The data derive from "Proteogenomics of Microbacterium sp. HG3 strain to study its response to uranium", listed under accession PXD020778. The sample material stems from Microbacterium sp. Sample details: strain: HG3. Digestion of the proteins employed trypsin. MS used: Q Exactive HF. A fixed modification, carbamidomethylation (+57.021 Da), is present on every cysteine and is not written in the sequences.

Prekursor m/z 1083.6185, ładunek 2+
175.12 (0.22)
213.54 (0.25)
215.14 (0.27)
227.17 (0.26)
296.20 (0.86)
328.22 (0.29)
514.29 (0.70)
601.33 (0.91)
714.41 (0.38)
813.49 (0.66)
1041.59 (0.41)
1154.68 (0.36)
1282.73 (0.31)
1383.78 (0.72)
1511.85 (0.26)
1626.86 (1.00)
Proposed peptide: VTLLLDQTQLEVVLSPIER (confidence 0.99)
Modifications: none
Molecular formula: C97H168N24O31
Calculated monoisotopic mass: 2165.2307 Da
Error: -3.8 ppm
Cleavages seen: 11 of 18
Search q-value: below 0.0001
Measured neutral mass: 2165.222 Da
Order not fixed by the main ion series: V1-L5, E11-V12, P16-E18
Fragment annotation: y1 175.12, internal-TL 215.14, internal-LL 227.17, b3-H2O 296.20, internal-TLL 328.22, y4 514.29, y5 601.33, y6 714.41, y7 813.49, y9 1041.59, y10 1154.68, y11 1282.73, y12 1383.78, y13 1511.85, y14 1626.86